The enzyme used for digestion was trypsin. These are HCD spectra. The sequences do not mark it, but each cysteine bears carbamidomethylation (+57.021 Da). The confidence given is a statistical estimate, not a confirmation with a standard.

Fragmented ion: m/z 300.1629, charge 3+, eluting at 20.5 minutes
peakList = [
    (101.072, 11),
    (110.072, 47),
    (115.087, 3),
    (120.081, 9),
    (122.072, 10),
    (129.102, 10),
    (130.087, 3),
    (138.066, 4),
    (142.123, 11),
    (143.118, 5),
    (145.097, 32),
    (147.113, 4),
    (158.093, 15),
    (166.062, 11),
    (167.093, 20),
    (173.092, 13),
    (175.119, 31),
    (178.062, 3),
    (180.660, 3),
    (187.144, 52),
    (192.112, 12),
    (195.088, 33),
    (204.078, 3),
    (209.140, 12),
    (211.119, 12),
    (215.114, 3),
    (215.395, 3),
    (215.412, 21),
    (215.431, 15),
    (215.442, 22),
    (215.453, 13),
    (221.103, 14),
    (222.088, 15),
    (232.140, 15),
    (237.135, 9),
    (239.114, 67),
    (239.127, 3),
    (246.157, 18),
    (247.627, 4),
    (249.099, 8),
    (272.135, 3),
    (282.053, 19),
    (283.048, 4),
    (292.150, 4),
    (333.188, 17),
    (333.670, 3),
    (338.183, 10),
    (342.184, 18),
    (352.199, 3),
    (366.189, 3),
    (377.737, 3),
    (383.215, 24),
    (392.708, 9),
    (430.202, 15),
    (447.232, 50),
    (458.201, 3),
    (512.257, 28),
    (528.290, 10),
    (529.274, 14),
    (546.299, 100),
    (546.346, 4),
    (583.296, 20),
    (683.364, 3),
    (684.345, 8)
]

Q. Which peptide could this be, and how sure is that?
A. TLTAEHAR
Est. probability: 0.99

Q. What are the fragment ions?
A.
110.072 → imm. H
158.093 → y1-NH3+
175.119 → y1+
187.144 → a2+
192.112 → y3++
246.157 → y2+
247.627 → y4-H2O++
292.150 → y5++
333.670 → y6-H2O++
366.189 → y3-NH3+
383.215 → y3+
512.257 → y4+
583.296 → y5+
684.345 → y6+

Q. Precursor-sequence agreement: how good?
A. m/z calculated: 300.1629. Resulting error: 0.0 ppm.

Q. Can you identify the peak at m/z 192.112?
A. At m/z 192.112 the ion is y3++, which denotes the last 3 residues (HAR), charge 2+.